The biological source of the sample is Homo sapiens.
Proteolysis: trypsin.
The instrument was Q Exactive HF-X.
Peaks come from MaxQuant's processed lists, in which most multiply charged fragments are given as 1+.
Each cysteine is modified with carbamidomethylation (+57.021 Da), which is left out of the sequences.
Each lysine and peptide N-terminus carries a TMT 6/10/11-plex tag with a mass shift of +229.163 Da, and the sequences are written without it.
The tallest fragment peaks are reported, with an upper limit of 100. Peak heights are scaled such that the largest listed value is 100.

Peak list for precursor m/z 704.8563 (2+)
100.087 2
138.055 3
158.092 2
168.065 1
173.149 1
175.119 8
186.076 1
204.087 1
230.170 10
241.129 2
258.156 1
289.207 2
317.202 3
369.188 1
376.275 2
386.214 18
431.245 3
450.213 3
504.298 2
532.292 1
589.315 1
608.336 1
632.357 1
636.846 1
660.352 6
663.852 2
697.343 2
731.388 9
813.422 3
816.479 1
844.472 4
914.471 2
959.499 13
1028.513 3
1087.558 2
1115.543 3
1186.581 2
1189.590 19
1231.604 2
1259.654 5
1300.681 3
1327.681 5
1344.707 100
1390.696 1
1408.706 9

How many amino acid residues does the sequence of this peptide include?
Peptide length = 11 residues.

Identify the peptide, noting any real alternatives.
* SNTGAAIDQM[Oxidation]R	99%

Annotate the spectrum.
y1-NH3 158.092; y1 175.119; tag ion 230.170; y2-CH4SO 258.156; a1 289.207; b1 317.202; y3-CH4SO 386.214; b2 431.245; y3 450.213; a3 504.298; b3 532.292; b4 589.315; a5 632.357; b5 660.352; b6 731.388; y8-CH4SO 813.422; a7 816.479; b7 844.472; y9-CH4SO 914.471; b8 959.499; y10-CH4SO 1028.513; b9 1087.558; precursor 1408.706